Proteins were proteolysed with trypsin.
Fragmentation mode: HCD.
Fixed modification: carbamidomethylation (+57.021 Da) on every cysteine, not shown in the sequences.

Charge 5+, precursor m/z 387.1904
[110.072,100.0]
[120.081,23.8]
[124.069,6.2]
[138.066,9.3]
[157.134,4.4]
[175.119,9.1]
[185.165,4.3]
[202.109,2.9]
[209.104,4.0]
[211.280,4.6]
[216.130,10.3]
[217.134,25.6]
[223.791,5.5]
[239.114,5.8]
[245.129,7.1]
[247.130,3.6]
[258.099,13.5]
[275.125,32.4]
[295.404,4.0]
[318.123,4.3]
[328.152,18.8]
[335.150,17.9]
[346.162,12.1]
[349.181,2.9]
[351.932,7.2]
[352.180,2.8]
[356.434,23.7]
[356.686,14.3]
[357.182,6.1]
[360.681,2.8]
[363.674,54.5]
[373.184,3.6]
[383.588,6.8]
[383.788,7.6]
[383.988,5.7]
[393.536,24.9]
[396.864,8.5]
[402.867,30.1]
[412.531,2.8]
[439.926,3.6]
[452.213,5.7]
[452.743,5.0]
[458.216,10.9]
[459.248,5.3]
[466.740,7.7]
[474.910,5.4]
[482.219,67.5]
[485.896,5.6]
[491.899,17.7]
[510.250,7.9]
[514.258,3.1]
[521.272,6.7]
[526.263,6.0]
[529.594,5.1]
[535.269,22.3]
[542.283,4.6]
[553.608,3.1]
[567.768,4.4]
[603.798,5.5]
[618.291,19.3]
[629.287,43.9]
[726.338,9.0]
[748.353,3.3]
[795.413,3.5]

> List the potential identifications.
HHALTHTDRHPFFCR
Conf.: 99%

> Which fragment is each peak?
  110.072 imm. H
  120.081 imm. F
  138.066 b2^2
  175.119 y1
  209.104 int HA
  217.134 int PF-CO
  239.114 int TH
  245.129 int PF
  247.130 a2
  275.125 b2
  318.123 y2-NH3
  328.152 b3-H2O
  335.150 y2
  346.162 b3
  349.181 b6^2
  357.182 b9^3
  363.674 y5^2
  373.184 int TDR
  383.588 precursor-H2O^5
  383.788 precursor-NH3^5
  383.988 precursor-NH3^5 isotope
  402.867 b10^3
  412.531 y9^3
  458.216 y10^3
  459.248 b4
  482.219 y3
  491.899 y11^3
  510.250 y7^2
  526.263 b9-H2O^2
  529.594 y12^3
  535.269 b9^2
  542.283 b5-H2O
  567.768 y8^2
  603.798 b10^2
  618.291 y9^2
  629.287 y4
  726.338 y5

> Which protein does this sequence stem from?
Zinc finger protein 142 (ZNF142, P52746), residues 1610 to 1624.